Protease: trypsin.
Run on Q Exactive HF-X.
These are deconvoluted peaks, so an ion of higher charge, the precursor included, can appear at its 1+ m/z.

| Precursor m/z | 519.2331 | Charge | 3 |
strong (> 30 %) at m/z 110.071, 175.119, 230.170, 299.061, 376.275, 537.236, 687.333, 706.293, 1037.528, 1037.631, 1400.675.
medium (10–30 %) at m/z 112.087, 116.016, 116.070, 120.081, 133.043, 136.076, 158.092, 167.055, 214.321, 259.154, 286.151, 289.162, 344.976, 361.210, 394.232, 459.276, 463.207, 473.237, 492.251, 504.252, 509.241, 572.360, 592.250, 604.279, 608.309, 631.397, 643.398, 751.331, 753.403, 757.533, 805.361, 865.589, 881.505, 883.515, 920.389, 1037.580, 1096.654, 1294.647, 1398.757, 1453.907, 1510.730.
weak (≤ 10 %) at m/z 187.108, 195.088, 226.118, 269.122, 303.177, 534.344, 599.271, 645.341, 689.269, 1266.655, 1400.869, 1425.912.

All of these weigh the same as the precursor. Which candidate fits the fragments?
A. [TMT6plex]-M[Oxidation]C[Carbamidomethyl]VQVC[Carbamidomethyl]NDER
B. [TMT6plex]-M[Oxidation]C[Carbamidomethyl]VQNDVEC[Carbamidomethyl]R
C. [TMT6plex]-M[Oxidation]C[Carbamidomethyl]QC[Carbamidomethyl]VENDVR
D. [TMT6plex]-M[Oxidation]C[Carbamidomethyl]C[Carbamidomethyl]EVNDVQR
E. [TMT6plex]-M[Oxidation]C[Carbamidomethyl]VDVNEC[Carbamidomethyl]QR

Pick E, [TMT6plex]-M[Oxidation]C[Carbamidomethyl]VDVNEC[Carbamidomethyl]QR.

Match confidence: confident, 99%
Assigned peaks:
imm(R-NH3): 112.087
imm(C(cam)): 133.043
y1-NH3: 158.092
y1: 175.119
cleaved tag: 230.170
y2-NH3: 286.151
y2: 303.177
y3: 463.207
b2-CH4SO: 473.237
a2: 509.241
b2: 537.236
y4: 592.250
a3: 608.309
b4-CH4SO: 687.333
y5-NH3: 689.269
y5: 706.293
b4: 751.331
y6: 805.361
y7: 920.389